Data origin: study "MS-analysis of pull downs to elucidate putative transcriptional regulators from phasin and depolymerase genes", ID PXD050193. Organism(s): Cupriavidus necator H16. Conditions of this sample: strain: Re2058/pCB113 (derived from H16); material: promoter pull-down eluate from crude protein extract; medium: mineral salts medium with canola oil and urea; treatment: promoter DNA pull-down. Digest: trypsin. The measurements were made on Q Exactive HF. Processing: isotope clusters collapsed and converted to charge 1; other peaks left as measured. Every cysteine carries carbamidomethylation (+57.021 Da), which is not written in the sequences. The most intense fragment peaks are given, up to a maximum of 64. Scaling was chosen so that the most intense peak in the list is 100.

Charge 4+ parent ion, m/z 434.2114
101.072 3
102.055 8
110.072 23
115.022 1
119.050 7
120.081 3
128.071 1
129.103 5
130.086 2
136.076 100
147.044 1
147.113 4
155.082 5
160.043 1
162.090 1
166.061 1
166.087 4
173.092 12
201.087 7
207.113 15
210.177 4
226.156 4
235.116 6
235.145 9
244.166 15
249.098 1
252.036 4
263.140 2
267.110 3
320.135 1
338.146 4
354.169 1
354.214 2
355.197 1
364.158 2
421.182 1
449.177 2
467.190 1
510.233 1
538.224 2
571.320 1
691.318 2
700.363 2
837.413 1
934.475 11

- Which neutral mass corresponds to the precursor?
  Using (m/z − 1.00728) × 4, the mass is 1732.816 Da.

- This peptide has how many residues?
  Residues: 15.

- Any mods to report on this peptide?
  No modifications to list.

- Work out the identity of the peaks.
  m/z 147.113: y1
m/z 244.166: y2
m/z 571.320: y5
m/z 700.363: y6
m/z 934.475: y8
m/z 263.140: b2
m/z 129.103: y1-H2O
m/z 130.086: y1-NH3
m/z 226.156: y2-H2O
m/z 354.214: y3-H2O
m/z 355.197: y3-NH3
m/z 235.145: a2
m/z 173.092: int AE-CO
m/z 201.087: int AE
m/z 249.098: int EH-H2O
m/z 267.110: int EH
m/z 320.135: int AEH-H2O
m/z 338.146: int AEH
m/z 467.190: int EAEH
m/z 691.318: int PHEAQQ
m/z 101.072: Q immonium
m/z 102.055: E immonium
m/z 110.072: H immonium
m/z 136.076: Y immonium

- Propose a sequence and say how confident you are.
  VYAEAEHPHEAQQPK
Estimated confidence: 99%

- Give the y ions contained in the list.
  y1, y2, y5, y6 and y8.

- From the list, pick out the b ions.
  b2.

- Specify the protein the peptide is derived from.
  Large ribosomal subunit protein uL13 (rplM, Q0KED9), residues 124 to 138.